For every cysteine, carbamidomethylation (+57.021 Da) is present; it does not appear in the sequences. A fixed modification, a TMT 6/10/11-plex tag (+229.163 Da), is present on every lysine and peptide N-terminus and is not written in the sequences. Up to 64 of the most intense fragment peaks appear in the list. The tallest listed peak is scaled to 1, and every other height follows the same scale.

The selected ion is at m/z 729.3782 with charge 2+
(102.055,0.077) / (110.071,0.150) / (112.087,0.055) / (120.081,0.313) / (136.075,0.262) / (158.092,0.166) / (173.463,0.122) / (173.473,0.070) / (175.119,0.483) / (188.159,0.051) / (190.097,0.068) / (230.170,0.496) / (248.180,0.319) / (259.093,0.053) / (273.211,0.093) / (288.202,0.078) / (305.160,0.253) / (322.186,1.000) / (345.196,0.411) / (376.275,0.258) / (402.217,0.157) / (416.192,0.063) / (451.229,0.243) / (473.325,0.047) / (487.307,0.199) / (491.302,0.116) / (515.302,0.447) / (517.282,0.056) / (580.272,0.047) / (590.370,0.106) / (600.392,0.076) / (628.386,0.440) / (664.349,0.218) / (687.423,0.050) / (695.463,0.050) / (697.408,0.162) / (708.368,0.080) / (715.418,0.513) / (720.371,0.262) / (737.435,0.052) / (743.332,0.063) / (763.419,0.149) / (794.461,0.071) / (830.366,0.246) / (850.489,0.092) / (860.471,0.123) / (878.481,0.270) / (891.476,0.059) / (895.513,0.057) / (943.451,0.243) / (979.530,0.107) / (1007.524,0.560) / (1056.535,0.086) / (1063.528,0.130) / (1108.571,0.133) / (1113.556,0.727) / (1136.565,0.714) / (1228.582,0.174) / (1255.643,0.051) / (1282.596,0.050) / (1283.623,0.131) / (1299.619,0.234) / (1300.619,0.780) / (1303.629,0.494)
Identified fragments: 175.119 y1 +R, 322.186 y2 +F, 451.229 y3 +E, 580.272 y4 +E, 743.332 y5 +Y, 830.366 y6 +S, 943.451 y7 +L, 1056.535 y8 +L, 1113.556 y9 +G, 345.196 b1 +D, 402.217 b2 +G, 515.302 b3 +L, 628.386 b4 +L, 715.418 b5 +S, 878.481 b6 +Y, 1007.524 b7 +E, 1136.565 b8 +E, 1283.623 b9 +F, 158.092 y1-NH3, 305.160 y2-NH3, 697.408 b5-H2O, 860.471 b6-H2O, 487.307 a3, 600.392 a4, 687.423 a5, 850.489 a6, 979.530 a7, 1108.571 a8, 1255.643 a9, 720.371 precursor-H2O 2+, 259.093 internal-EE, 102.055 immonium E, 112.087 immonium R-NH3, 120.081 immonium F, 136.075 immonium Y, 230.170 intact tag
Proposed sequence: DGLLSYEEFR (confidence 99%)
Precursor error: +1.2 ppm
Share of listed intensity explained: 70%
Backbone bonds with an ion: 9 of 9
From protein: Calmodulin (CTHT_0043240, G0SAR7)
Species: Chaetomium thermophilum
Precursor neutral mass: 1456.742 Da

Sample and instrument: Sample origin: Thermochaetoides thermophila. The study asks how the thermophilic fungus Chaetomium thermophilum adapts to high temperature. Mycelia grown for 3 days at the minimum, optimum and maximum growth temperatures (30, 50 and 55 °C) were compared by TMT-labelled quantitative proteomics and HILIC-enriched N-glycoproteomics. Recorded for this sample: strain: CGMCC 3.17990; material: mycelium; medium: CCM medium; time: 3 days growth; temperature: 30, 50 and 55 °C mixed in one TMT set; fraction: 8. Peptides were produced with trypsin as the protease. Fragmentation: HCD; instrument: Q Exactive Plus.